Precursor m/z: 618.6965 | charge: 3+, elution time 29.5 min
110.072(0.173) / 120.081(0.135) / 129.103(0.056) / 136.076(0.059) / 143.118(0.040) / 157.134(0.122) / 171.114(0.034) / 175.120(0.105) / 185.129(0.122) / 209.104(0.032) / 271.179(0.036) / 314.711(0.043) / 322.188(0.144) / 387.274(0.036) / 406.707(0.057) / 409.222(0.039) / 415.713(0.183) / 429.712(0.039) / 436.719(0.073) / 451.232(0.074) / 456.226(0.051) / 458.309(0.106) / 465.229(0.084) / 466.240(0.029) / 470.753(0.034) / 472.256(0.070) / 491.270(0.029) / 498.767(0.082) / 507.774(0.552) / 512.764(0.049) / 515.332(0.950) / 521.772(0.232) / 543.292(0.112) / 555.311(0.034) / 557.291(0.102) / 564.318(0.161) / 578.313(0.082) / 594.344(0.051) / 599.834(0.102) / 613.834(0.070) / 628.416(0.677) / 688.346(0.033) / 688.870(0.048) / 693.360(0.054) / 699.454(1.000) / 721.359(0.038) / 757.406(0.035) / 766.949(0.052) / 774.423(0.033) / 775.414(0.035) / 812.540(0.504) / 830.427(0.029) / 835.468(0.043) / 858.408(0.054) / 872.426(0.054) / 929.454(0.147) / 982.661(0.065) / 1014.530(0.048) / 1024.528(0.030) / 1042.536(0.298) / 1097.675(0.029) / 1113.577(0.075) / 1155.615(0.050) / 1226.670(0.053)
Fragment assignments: y_7 699.454, y_5 515.332, y_6 628.416, y_8 812.540, b_10 1042.536, b_10^2+ 521.772, imm H 110.072, b_9 929.454, b_3 322.188, a_2 157.134, b_2 185.129, y_4 458.309, y_1 175.120, b_9^2+ 465.229, b_11^2+ 578.313, b_8^2+ 436.719, b_12^2+ 613.834, imm Y 136.076, b_8 872.426, b_12 1226.670, y_15^2+ 766.949, b_6 594.344, b_9-H2O^2+ 456.226, b_11 1155.615, b_10-H2O^2+ 512.764, y_16^2+ 835.468, y_6^2+ 314.711, GI-CO internal 143.118, b_4 409.222, y_2-NH3 271.179, y_3 387.274, b_7 757.406, b_16-NH3^2+ 775.414, GI internal 171.114, AH internal 209.104, b_10-H2O 1024.528, b_5 466.240, y_11 1097.675
Possible identities:
  LAHSGKYDGIIALGAVIR, probability 0.99
Modified residues: none
Molecular formula: C84H140N24O23
Error: +8.3 ppm
Cleavages seen: 15 of 17
Protein: 6,7-dimethyl-8-ribityllumazine synthase (ribH, P61940)
Protein's organism: Nitratidesulfovibrio vulgaris
Order not fixed by the main ion series: L1-A2, V16-I17

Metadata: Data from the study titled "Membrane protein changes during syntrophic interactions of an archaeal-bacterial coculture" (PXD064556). Species in the dataset: Nitratidesulfovibrio vulgaris str. Hildenborough and Methanococcus maripaludis S2. The sample: material: whole cells; medium: CCMA medium, anaerobic, 37 °C; time: stationary phase. Proteins were cut into peptides with trypsin. The instrument in this experiment was Orbitrap Exploris 480; ions were fragmented by HCD.